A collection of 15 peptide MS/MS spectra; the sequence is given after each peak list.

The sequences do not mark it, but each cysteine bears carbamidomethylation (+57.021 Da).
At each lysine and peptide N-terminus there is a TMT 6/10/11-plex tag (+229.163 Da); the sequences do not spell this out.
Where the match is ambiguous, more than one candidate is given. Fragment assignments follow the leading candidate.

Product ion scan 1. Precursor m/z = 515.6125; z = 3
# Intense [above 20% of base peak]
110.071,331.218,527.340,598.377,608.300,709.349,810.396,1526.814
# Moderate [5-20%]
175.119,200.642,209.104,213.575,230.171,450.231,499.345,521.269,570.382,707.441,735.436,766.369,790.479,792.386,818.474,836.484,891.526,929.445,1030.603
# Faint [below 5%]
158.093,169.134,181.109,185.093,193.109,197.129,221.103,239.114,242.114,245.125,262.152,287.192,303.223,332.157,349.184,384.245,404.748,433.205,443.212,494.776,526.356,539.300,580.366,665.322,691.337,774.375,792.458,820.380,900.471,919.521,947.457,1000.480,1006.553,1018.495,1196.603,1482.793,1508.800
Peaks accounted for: 175.119 -> y1; 262.152 -> y2; 349.184 -> y3; 450.231 -> y4; 521.269 -> y5; 608.300 -> y6; 709.349 -> y7; 810.396 -> y8; 947.457 -> y9; 1018.495 -> y10; 331.218 -> b1; 527.340 -> b3; 598.377 -> b4; 735.436 -> b5; 836.484 -> b6; 158.093 -> y1-NH3; 245.125 -> y2-NH3; 332.157 -> y3-NH3; 433.205 -> y4-NH3; 691.337 -> y7-H2O; 792.386 -> y8-H2O; 929.445 -> y9-H2O; 1000.480 -> y10-H2O; 1196.603 -> y12-H2O; 580.366 -> b4-H2O; 818.474 -> b6-H2O; 919.521 -> b7-H2O; 1006.553 -> b8-H2O; 539.300 -> b9-H2O++; 303.223 -> a1; 499.345 -> a3; 570.382 -> a4; 707.441 -> a5; 169.134 -> internal PV-CO; 181.109 -> internal AH-CO; 197.129 -> internal PV; 209.104 -> internal AH; 221.103 -> internal HT-H2O; 239.114 -> internal HT; 110.071 -> immonium H; 230.171 -> cleaved tag
Candidate peptides:
1) TPVAHTTSATSSR [99%]
Calculated monoisotopic mass: 1543.8157 Da; Explained intensity: 82%; Backbone bonds with an ion: 11 of 12; From protein: Mucin-6 (MUC6, Q6W4X9); Residues: 1780-1792

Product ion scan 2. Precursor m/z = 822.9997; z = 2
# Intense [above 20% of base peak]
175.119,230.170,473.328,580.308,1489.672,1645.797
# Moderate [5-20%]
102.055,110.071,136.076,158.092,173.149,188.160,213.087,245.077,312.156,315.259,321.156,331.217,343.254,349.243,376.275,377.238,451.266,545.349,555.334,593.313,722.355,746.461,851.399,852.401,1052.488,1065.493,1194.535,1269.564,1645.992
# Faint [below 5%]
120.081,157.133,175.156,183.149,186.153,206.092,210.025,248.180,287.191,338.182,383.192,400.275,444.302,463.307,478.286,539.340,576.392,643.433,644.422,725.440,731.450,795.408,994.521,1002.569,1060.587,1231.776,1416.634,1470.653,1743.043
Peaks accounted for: 376.275 -> y1; 473.328 -> y2; 643.433 -> y4; 331.217 -> b1; 444.302 -> b2; 545.349 -> b3; 644.422 -> b4; 731.450 -> b5; 1002.569 -> b8; 230.170 -> cleaved tag
Candidate peptides:
1) TLTVSVGDGLPK [90%]
Calculated monoisotopic mass: 1643.9864 Da; Explained intensity: 27%; Backbone bonds with an ion: 8 of 11; From protein: Unconventional myosin-If (MYO1F, O00160); Residues: 910-921

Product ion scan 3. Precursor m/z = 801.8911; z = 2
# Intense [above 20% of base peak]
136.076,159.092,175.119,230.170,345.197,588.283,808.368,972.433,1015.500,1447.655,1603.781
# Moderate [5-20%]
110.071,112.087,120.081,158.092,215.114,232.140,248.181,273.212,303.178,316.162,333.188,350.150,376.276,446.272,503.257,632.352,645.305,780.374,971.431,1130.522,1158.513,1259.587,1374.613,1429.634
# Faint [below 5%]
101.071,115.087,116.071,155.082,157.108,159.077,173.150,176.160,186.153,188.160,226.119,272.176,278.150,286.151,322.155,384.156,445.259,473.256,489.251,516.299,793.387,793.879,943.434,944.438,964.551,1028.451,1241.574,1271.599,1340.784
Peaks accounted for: 175.119 -> y1; 232.140 -> y2; 333.188 -> y3; 446.272 -> y4; 632.352 -> y5; 1015.500 -> y8; 1130.522 -> y9; 345.197 -> b1; 473.256 -> b2; 588.283 -> b3; 645.305 -> b4; 808.368 -> b5; 971.431 -> b6; 157.108 -> y1-H2O; 158.092 -> y1-NH3; 215.114 -> y2-NH3; 316.162 -> y3-NH3; 445.259 -> a2; 780.374 -> a5; 943.434 -> a6; 159.077 -> internal TG; 322.155 -> internal YW-CO; 350.150 -> internal YW; 384.156 -> internal GYY; 101.071 -> immonium Q; 112.087 -> immonium R-NH3; 136.076 -> immonium Y; 159.092 -> immonium W; 230.170 -> cleaved tag
Candidate peptides:
1) DQDGYYWITGR [99%]
Calculated monoisotopic mass: 1601.7677 Da; Explained intensity: 54%; Backbone bonds with an ion: 10 of 10; From protein: Acetyl-coenzyme A synthetase, cytoplasmic (ACSS2, Q9NR19); Residues: 557-567

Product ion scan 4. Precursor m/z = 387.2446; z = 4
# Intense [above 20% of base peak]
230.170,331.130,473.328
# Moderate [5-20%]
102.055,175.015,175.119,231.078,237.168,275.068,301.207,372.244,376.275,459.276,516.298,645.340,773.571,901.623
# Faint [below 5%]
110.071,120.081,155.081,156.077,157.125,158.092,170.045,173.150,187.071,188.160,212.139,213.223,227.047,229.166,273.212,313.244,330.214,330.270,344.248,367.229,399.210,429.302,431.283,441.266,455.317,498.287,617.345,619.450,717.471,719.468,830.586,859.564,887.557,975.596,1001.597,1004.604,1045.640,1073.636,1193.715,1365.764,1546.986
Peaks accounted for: 376.275 -> y1; 473.328 -> y2; 237.168 -> y2++; 830.586 -> y3; 901.623 -> y4; 301.207 -> b1; 372.244 -> b2; 459.276 -> b3; 516.298 -> b4; 645.340 -> b5; 1073.636 -> b7; 455.317 -> y2-H2O; 441.266 -> b3-H2O; 498.287 -> b4-H2O; 273.212 -> a1; 344.248 -> a2; 431.283 -> a3; 617.345 -> a5; 1045.640 -> a7; 102.055 -> immonium E; 230.170 -> cleaved tag
Candidate peptides:
1) AASGEAKPK [99%]
Calculated monoisotopic mass: 1544.9495 Da; Explained intensity: 43%; Backbone bonds with an ion: 8 of 8

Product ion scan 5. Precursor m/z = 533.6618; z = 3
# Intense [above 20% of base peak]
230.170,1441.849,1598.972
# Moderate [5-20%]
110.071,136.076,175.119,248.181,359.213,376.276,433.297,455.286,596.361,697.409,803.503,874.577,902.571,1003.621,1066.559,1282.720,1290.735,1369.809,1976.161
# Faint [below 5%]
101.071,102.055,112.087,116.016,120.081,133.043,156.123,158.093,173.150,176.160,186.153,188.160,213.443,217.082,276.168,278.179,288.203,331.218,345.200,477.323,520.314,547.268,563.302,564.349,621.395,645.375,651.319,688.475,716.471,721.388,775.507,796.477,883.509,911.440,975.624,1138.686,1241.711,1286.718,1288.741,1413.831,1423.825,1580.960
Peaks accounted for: 376.276 -> y1; 433.297 -> y2; 596.361 -> y3; 697.409 -> y4; 796.477 -> y5; 883.509 -> y6; 359.213 -> b1; 716.471 -> b2; 803.503 -> b3; 902.571 -> b4; 1003.621 -> b5; 331.218 -> a1; 688.475 -> a2; 775.507 -> a3; 874.577 -> a4; 975.624 -> a5; 1598.972 -> precursor; 102.055 -> immonium E; 136.076 -> immonium Y; 230.170 -> cleaved tag
Candidate peptides:
1) EKSVTYGK [99%]
Calculated monoisotopic mass: 1597.9648 Da; Explained intensity: 45%; Backbone bonds with an ion: 7 of 7; From protein: Nuclear pore complex protein Nup98-Nup96 (NUP98, P52948); Residues: 1121-1128

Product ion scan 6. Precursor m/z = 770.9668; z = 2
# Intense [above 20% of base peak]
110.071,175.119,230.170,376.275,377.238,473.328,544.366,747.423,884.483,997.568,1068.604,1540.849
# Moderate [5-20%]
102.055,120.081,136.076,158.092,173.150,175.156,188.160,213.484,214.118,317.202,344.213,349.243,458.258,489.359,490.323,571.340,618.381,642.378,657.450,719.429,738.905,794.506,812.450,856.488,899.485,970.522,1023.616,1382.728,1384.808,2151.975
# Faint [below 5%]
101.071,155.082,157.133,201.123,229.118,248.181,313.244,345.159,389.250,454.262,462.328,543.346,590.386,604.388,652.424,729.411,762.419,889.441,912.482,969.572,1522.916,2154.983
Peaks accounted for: 376.275 -> y1; 473.328 -> y2; 544.366 -> y3; 657.450 -> y4; 794.506 -> y5; 377.238 -> b1; 490.323 -> b2; 618.381 -> b3; 747.423 -> b4; 884.483 -> b5; 997.568 -> b6; 1068.604 -> b7; 729.411 -> b4-H2O; 349.243 -> a1; 462.328 -> a2; 590.386 -> a3; 719.429 -> a4; 856.488 -> a5; 969.572 -> a6; 101.071 -> immonium Q; 102.055 -> immonium E; 110.071 -> immonium H; 120.081 -> immonium F; 230.170 -> cleaved tag
Candidate peptides:
1) FLQEHLAPK [99%]
Calculated monoisotopic mass: 1539.9179 Da; Explained intensity: 64%; Backbone bonds with an ion: 8 of 8; From protein: Isovaleryl-CoA dehydrogenase, mitochondrial (IVD, P26440); Residues: 59-67

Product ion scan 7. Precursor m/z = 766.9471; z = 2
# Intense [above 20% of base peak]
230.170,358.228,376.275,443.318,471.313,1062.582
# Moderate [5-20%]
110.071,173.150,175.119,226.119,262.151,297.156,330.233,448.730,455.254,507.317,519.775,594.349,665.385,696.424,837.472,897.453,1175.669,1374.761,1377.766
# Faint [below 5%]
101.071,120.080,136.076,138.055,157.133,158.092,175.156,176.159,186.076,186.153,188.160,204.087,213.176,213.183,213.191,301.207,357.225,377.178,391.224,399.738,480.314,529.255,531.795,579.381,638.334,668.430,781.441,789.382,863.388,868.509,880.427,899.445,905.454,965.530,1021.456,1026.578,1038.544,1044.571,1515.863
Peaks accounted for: 376.275 -> y1; 507.317 -> y2; 594.349 -> y3; 665.385 -> y4; 837.472 -> y6; 965.530 -> y7; 1062.582 -> y8; 531.795 -> y8++; 1175.669 -> y9; 358.228 -> b1; 471.313 -> b2; 696.424 -> b4; 868.509 -> b6; 1026.578 -> b8; 1044.571 -> y8-H2O; 330.233 -> a1; 443.318 -> a2; 668.430 -> a4; 226.119 -> internal PQ; 297.156 -> internal PQA; 101.071 -> immonium Q; 230.170 -> cleaved tag
Candidate peptides:
1) QIPQATASMK [99%]
Calculated monoisotopic mass: 1531.8798 Da; Explained intensity: 70%; Backbone bonds with an ion: 8 of 9; From protein: D-3-phosphoglycerate dehydrogenase (PHGDH, O43175); Residues: 120-129

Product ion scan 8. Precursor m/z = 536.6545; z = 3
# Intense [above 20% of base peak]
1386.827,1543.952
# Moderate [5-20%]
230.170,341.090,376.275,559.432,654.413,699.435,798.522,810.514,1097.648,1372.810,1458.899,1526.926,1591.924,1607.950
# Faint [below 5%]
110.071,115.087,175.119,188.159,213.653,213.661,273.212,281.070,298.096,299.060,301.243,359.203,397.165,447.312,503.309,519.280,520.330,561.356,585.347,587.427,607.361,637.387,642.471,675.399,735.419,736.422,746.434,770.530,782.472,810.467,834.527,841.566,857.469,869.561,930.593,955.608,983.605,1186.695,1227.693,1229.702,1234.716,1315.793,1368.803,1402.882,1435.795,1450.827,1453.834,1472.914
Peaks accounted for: 376.275 -> y1; 447.312 -> y2; 561.356 -> y3; 675.399 -> y4; 746.434 -> y5; 587.427 -> b1; 857.469 -> y6-NH3; 798.522 -> b3-CH4SO; 869.561 -> b4-CH4SO; 983.605 -> b5-CH4SO; 1097.648 -> b6-CH4SO; 559.432 -> a1; 834.527 -> a3; 1607.950 -> precursor; 230.170 -> cleaved tag
Candidate peptides:
1) KM(ox)QANNAK [90%]
Calculated monoisotopic mass: 1606.9433 Da; Explained intensity: 20%; Backbone bonds with an ion: 6 of 7; From protein: Large ribosomal subunit protein eL29 (RPL29, P47914); Residues: 56-63

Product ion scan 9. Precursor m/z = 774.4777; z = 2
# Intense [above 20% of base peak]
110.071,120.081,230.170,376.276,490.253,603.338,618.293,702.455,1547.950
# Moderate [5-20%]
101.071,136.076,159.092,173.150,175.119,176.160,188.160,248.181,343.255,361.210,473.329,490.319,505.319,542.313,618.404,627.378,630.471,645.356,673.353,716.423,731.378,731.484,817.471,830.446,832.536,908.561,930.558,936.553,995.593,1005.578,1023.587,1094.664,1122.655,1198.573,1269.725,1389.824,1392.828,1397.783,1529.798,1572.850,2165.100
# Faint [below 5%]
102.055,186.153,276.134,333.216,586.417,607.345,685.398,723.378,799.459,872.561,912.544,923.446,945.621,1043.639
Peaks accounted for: 376.276 -> y1; 505.319 -> y2; 618.404 -> y3; 731.484 -> y4; 832.536 -> y5; 945.621 -> y6; 361.210 -> b1; 490.253 -> b2; 603.338 -> b3; 716.423 -> b4; 817.471 -> b5; 930.558 -> b6; 1043.639 -> b7; 799.459 -> b5-H2O; 912.544 -> b6-H2O; 333.216 -> a1; 1547.950 -> precursor; 102.055 -> immonium E; 230.170 -> cleaved tag
Candidate peptides:
1) MELITILEK [99%]
Calculated monoisotopic mass: 1546.9410 Da; Explained intensity: 39%; Backbone bonds with an ion: 8 of 8; From protein: Importin subunit beta-1 (KPNB1, Q14974); Residues: 1-9

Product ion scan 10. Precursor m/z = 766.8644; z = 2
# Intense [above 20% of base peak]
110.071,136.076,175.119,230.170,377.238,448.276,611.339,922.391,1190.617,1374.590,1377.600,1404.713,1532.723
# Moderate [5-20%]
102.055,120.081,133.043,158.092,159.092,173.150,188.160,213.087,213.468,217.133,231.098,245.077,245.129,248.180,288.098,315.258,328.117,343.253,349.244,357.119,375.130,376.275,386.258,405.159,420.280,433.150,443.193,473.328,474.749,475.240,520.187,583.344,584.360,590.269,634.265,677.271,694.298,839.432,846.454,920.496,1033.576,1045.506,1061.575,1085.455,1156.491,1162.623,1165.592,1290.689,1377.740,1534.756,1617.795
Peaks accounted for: 175.119 -> y1; 694.298 -> y5; 922.391 -> y7; 1085.455 -> y8; 1156.491 -> y9; 377.238 -> b1; 448.276 -> b2; 611.339 -> b3; 839.432 -> b5; 158.092 -> y1-NH3; 433.150 -> y3-NH3; 677.271 -> y5-NH3; 349.244 -> a1; 420.280 -> a2; 583.344 -> a3; 1532.723 -> precursor; 405.159 -> internal PFC; 520.187 -> internal PFCD; 120.081 -> immonium F; 133.043 -> immonium C(cam); 136.076 -> immonium Y; 230.170 -> cleaved tag
Candidate peptides:
1) FAYPMPFCDR [99%]
Calculated monoisotopic mass: 1531.7155 Da; Explained intensity: 48%; Backbone bonds with an ion: 5 of 9; From protein: Calpain-7 (CAPN7, Q9Y6W3); Residues: 235-244

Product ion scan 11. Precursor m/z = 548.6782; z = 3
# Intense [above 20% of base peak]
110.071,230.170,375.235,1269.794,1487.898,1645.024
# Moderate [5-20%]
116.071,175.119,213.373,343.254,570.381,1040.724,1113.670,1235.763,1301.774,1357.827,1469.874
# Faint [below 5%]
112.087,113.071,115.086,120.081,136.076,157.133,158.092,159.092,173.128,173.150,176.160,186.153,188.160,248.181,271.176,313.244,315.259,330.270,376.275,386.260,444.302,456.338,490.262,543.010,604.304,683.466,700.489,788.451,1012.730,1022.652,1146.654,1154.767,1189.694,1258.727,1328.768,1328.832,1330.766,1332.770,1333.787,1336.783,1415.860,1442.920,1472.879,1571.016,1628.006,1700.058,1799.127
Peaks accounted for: 175.119 -> y1; 375.235 -> y3; 490.262 -> y4; 604.304 -> y5; 1301.774 -> y9; 343.254 -> b1; 456.338 -> b2; 570.381 -> b3; 683.466 -> b4; 1040.724 -> b5; 1154.767 -> b6; 1269.794 -> b7; 158.092 -> y1-NH3; 271.176 -> y2-NH3; 315.259 -> a1; 1012.730 -> a5; 112.087 -> immonium R-NH3; 230.170 -> cleaved tag
Candidate peptides:
1) LLNLKNDSLR [99%]
Calculated monoisotopic mass: 1643.0136 Da; Explained intensity: 33%; Backbone bonds with an ion: 8 of 9; From protein: Translin (TSN, Q15631); Residues: 183-192

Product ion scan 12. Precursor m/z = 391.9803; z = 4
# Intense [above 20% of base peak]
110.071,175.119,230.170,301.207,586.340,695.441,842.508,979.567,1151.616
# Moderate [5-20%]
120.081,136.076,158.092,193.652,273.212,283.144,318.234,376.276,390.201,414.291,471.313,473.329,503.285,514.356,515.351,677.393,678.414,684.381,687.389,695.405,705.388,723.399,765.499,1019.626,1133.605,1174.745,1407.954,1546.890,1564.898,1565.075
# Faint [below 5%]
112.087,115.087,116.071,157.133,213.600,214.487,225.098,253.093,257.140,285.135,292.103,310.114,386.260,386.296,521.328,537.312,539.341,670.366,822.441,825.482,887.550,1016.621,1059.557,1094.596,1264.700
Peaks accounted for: 175.119 -> y1; 695.441 -> y3; 842.508 -> y4; 979.567 -> y5; 1094.596 -> y6; 1151.616 -> y7; 1264.700 -> y8; 301.207 -> b1; 414.291 -> b2; 471.313 -> b3; 586.340 -> b4; 723.399 -> b5; 158.092 -> y1-NH3; 515.351 -> y2-NH3; 678.414 -> y3-NH3; 825.482 -> y4-NH3; 1133.605 -> y7-H2O; 705.388 -> b5-H2O; 687.389 -> b8-NH3++; 273.212 -> a1; 386.296 -> a2; 695.405 -> a5; 1564.898 -> precursor; 225.098 -> internal DH-CO; 253.093 -> internal DH; 257.140 -> internal HF-CO; 285.135 -> internal HF; 310.114 -> internal GDH; 521.328 -> internal YK; 110.071 -> immonium H; 112.087 -> immonium R-NH3; 120.081 -> immonium F; 136.076 -> immonium Y; 230.170 -> cleaved tag
Candidate peptides:
1) AIGDHFYKR [99%]
Calculated monoisotopic mass: 1563.8927 Da; Explained intensity: 77%; Backbone bonds with an ion: 7 of 8; From protein: Protein phosphatase 1G (PPM1G, O15355); Residues: 399-407

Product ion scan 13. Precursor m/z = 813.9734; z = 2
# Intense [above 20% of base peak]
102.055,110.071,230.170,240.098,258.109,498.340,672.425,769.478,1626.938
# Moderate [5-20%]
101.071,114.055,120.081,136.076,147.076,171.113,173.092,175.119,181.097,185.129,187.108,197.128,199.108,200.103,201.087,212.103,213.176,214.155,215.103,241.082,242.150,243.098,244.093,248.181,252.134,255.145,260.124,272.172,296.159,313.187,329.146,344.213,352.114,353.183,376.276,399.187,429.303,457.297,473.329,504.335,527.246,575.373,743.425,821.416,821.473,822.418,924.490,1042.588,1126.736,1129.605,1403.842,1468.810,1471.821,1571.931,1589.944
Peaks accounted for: 175.119 -> y1; 272.172 -> y2; 498.340 -> y4; 1042.588 -> y10; 344.213 -> b1; 457.297 -> b2; 743.425 -> b5; 1129.605 -> b9; 255.145 -> y2-NH3; 429.303 -> a2; 1626.938 -> precursor; 101.071 -> immonium Q; 230.170 -> cleaved tag
Candidate peptides:
1) NIQGTITGDILPR [90%]
Calculated monoisotopic mass: 1625.9304 Da; Explained intensity: 30%; Backbone bonds with an ion: 7 of 12; From protein: Small subunit processome component 20 homolog (UTP20, O75691); Residues: 1778-1790

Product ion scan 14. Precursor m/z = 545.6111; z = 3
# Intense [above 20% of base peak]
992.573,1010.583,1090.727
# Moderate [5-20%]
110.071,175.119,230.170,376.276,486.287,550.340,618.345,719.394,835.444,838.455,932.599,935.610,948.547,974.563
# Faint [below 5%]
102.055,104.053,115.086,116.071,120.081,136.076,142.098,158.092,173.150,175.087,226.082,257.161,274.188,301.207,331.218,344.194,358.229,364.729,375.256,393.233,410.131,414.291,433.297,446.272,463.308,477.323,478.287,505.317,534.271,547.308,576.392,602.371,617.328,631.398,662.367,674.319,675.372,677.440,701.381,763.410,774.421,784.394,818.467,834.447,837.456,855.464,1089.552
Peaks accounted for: 175.119 -> y1; 274.188 -> y2; 534.271 -> y4; 358.229 -> b1; 486.287 -> b2; 617.328 -> b3; 158.092 -> y1-NH3; 257.161 -> y2-NH3; 102.055 -> immonium E; 104.053 -> immonium M; 230.170 -> cleaved tag
Candidate peptides:
1) QQMLENQMEVR [90%]
Calculated monoisotopic mass: 1633.8119 Da; Explained intensity: 18%; Backbone bonds with an ion: 6 of 10; From protein: Spectrin beta chain, non-erythrocytic 1 (SPTBN1, Q01082); Residues: 1422-1432

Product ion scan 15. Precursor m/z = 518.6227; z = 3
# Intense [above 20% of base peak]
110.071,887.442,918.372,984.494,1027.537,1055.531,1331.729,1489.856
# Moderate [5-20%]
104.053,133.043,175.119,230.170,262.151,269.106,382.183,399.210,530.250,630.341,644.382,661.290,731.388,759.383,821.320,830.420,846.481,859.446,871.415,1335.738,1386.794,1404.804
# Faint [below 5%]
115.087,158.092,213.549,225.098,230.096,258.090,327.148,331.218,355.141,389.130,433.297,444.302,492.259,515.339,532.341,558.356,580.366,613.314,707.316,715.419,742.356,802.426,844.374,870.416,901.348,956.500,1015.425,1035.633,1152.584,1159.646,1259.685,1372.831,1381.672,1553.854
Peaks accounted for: 175.119 -> y1; 331.218 -> b1; 444.302 -> b2; 515.339 -> b3; 644.382 -> b4; 715.419 -> b5; 158.092 -> y1-NH3; 846.481 -> y5-CH4SO; 1159.646 -> y8-CH4SO; 1553.854 -> precursor; 104.053 -> immonium M; 133.043 -> immonium C(cam); 230.170 -> cleaved tag
Candidate peptides:
1) TLAEACM(ox)KR [90%]
Calculated monoisotopic mass: 1552.8471 Da; Explained intensity: 9%; Backbone bonds with an ion: 6 of 8; From protein: Desmocollin-2 (DSC2, Q02487); Residues: 893-901

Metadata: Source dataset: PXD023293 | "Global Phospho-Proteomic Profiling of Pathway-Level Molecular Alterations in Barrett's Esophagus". This sample is of Homo sapiens origin. Enzyme used for proteolysis: trypsin. Note that the instrument was Q Exactive HF-X. Processing: isotope clusters collapsed and converted to charge 1; other peaks left as measured.